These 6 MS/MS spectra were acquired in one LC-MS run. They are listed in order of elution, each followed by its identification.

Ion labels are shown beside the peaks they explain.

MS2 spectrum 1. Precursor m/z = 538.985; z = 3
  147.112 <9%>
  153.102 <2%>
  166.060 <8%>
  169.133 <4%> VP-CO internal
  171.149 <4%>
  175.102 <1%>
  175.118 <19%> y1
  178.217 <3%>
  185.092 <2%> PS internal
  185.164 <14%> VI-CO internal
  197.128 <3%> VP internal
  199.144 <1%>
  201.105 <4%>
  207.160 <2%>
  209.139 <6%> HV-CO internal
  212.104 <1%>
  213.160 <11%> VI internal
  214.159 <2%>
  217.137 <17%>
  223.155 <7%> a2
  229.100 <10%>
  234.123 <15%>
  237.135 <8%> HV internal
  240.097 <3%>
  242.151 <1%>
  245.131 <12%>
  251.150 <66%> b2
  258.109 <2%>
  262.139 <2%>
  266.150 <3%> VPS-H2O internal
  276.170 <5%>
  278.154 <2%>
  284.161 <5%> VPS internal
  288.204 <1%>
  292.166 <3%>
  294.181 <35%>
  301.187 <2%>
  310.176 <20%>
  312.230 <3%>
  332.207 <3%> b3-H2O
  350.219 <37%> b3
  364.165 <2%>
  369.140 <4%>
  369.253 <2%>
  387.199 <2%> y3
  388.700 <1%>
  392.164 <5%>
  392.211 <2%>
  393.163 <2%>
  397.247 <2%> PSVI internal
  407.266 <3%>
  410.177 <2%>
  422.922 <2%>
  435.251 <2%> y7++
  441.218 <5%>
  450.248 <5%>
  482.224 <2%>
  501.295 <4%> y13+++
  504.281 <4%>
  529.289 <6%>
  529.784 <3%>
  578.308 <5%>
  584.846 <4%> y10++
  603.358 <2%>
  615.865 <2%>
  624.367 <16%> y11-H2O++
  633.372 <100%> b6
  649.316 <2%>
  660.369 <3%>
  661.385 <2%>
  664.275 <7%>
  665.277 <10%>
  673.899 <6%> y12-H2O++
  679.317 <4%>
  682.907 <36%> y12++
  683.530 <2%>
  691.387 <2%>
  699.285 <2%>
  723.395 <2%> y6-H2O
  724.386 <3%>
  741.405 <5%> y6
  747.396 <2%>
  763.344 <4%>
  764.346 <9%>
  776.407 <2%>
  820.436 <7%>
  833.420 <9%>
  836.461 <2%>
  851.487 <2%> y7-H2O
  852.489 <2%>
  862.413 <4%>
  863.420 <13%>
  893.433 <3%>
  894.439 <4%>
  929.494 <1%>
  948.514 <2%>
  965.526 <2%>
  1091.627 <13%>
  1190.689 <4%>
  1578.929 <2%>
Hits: {"LHVPSVIKPTRPDR": "near certain, 99%"}
Matched intensity: 51% | Source protein: Electrogenic sodium bicarbonate cotransporter 4 (SLC4A5, Q9BY07) | Order taken from the database: S5-V6, P9-R11, P12-D13

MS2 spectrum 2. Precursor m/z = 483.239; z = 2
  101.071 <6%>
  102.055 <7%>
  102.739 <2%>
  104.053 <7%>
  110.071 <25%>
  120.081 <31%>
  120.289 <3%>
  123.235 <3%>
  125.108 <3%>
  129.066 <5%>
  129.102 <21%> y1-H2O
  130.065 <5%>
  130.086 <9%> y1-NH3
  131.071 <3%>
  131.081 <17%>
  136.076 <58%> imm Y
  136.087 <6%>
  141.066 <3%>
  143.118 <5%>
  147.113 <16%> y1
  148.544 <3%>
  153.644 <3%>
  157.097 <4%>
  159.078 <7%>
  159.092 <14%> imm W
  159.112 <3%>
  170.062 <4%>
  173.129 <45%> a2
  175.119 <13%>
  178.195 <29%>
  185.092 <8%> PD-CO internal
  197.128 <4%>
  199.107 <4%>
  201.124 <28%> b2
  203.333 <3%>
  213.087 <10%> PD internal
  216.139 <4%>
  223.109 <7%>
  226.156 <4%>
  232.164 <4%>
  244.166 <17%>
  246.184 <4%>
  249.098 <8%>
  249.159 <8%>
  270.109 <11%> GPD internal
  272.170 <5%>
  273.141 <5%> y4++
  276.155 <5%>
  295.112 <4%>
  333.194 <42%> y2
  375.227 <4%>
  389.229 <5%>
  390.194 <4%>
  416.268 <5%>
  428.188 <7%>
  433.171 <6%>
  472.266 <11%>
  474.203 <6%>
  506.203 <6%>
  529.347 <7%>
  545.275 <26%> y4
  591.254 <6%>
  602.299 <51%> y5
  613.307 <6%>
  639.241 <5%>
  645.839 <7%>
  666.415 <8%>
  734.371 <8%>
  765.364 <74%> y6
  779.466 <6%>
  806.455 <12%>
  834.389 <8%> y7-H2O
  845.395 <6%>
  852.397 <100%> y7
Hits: {"ISYGPDWK": "near certain, 99%"}
Matched intensity: 57% | Source protein: Beta-hexosaminidase subunit alpha (HEXA, P06865) | Order taken from the database: P5-D6

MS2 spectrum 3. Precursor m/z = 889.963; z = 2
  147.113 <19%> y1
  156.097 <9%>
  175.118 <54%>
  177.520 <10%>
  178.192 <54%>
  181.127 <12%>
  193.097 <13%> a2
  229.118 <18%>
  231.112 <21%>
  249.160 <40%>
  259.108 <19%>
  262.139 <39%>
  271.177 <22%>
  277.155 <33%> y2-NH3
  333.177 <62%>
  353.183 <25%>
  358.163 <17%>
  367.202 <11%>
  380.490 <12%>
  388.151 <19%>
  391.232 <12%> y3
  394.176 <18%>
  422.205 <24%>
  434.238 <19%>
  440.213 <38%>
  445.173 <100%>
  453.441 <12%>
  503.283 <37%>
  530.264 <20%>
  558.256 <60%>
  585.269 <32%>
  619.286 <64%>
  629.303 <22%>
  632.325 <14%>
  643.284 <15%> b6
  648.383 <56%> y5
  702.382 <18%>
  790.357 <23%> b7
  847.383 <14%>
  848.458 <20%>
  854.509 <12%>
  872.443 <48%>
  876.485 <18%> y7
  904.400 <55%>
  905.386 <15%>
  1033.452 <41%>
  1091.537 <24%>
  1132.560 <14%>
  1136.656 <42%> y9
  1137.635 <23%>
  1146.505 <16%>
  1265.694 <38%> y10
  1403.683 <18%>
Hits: {"GYVGHEFILDTRPFK": "near certain, 99%"}
Matched intensity: 18% | Source protein: Glycine dehydrogenase (decarboxylating), mitochondrial (GLDC, P23378) | Order taken from the database: G1-H5, L9-D10, T11-R12, P13-F14

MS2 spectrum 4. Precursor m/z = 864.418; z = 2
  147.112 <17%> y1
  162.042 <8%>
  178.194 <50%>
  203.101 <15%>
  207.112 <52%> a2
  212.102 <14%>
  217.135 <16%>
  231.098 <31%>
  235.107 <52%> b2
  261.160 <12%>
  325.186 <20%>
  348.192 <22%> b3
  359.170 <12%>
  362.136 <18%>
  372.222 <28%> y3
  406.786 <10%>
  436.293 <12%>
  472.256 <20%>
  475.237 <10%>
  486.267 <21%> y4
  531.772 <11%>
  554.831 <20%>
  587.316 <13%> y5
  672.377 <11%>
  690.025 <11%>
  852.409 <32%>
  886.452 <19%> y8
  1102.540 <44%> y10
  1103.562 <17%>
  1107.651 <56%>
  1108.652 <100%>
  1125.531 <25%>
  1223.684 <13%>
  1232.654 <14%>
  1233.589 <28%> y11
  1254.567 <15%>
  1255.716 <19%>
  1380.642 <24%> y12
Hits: {"SFIFMSEDALTNPQK": "near certain, 99%"}
Matched intensity: 35% | Source protein: Cotranscriptional regulator ARB2A (ARB2A, Q8WUF8) | Order taken from the database: S1-F2, S6-E7, D8-L10, P13-Q14

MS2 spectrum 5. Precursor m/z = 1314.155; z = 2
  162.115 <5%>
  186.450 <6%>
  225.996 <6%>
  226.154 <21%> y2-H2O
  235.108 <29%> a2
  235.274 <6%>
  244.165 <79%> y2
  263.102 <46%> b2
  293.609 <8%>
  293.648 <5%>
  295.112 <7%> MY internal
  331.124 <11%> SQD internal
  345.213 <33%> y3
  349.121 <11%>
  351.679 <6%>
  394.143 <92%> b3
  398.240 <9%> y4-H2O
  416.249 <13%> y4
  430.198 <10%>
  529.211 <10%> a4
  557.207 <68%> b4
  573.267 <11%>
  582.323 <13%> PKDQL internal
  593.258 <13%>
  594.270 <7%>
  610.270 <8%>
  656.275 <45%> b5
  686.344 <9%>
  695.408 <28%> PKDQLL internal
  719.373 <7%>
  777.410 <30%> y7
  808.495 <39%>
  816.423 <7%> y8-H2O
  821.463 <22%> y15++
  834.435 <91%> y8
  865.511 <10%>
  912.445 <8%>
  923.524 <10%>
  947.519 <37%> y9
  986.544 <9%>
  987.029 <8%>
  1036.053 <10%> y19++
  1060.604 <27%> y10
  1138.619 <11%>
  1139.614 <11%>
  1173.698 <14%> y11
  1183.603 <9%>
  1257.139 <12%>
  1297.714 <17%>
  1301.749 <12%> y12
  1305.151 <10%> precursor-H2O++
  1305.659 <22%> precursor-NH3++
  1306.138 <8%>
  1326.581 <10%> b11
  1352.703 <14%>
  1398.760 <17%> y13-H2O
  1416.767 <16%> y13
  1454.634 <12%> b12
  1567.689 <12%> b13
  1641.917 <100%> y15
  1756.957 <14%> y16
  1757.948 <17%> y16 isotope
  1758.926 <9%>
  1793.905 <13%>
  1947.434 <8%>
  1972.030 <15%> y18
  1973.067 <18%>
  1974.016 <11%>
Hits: {"DFMYVSQDPKDQLLLGPTYATPK": "near certain, 99%"}
Matched intensity: 74% | Source protein: Trifunctional enzyme subunit beta, mitochondrial (HADHB, P55084) | Order taken from the database: D1-F2, S6-Q7, P9-K10, P17-Y19, P22-K23

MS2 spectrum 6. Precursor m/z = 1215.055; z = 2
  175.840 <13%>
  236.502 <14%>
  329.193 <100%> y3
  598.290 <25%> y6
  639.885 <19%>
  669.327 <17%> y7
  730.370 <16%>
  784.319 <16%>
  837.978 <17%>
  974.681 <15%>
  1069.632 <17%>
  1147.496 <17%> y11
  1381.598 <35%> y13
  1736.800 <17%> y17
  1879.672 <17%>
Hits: {"LSPTMYGAQVSFFSEDAPGDPGR": "very likely, 90%"}
Matched intensity: 59% | Source protein: Phospholipid-transporting ATPase ABCA7 (ABCA7, Q8IZY2) | Order taken from the database: L1-Y6, G7-V10, S11-F12, F13-D16, P18-D20, P21-R23

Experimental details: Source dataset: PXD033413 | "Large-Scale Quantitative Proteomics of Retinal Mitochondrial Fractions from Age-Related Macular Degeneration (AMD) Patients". The sample comes from Homo sapiens. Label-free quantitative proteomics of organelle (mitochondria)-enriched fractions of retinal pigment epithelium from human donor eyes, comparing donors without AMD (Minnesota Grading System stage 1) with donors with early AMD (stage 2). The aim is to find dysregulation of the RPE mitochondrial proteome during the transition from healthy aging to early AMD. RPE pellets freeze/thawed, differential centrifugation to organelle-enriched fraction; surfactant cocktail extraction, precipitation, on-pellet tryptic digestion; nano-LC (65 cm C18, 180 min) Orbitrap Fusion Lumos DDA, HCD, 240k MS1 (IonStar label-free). enzyme=trypsin. Data acquired on Orbitrap Fusion Lumos.